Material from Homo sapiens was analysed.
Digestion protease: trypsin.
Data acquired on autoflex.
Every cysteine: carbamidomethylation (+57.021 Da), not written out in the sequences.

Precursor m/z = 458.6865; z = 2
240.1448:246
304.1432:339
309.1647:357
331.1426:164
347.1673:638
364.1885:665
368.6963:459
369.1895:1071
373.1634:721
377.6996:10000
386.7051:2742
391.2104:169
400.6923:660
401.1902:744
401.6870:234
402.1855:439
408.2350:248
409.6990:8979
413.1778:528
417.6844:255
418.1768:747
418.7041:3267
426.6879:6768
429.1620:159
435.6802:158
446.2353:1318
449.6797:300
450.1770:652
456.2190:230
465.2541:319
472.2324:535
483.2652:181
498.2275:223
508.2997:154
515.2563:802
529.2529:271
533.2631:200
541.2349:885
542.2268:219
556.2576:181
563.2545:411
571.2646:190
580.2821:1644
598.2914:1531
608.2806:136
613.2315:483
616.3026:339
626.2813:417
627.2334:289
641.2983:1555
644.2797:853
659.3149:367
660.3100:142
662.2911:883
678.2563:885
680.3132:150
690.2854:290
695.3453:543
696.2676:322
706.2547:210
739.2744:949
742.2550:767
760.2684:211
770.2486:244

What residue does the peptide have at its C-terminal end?
Arginine (R)

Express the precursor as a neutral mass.
915.358 Da; that is (m/z − 1.00728) times 2.

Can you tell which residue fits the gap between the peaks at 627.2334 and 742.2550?
The observed gap, 115.0216, agrees with the residue mass of aspartate (D), 115.0269.

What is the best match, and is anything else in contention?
{"RM[Oxidation]S[Phospho]VGDR": 0.99}

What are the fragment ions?
b2-CH4SO = 240.1448; b2 = 304.1432; y3 = 347.1673; b3-H3PO4 = 373.1634; precursor-H3PO4++ = 409.6990; precursor-CH4SO++ = 426.6879; y4 = 446.2353; precursor-H2O++ = 449.6797; precursor-NH3++ = 450.1770; b4-H3PO4 = 472.2324; y5-H3PO4 = 515.2563; b5-H3PO4 = 529.2529; y5 = 613.2315; b5 = 627.2334; b6-H3PO4 = 644.2797; y6-H3PO4 = 662.2911; b6-CH4SO = 678.2563; y6-CH4SO = 696.2676; b6 = 742.2550; y6 = 760.2684

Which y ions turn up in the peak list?
y3, y4, y5 and y6.

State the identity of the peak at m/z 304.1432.
The ion observed at m/z 304.1432 is b2. It represents the first 2 residues (RM), charge 1+.

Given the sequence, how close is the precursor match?
That is an error of -5.4 ppm, since the calculated m/z is 458.6890.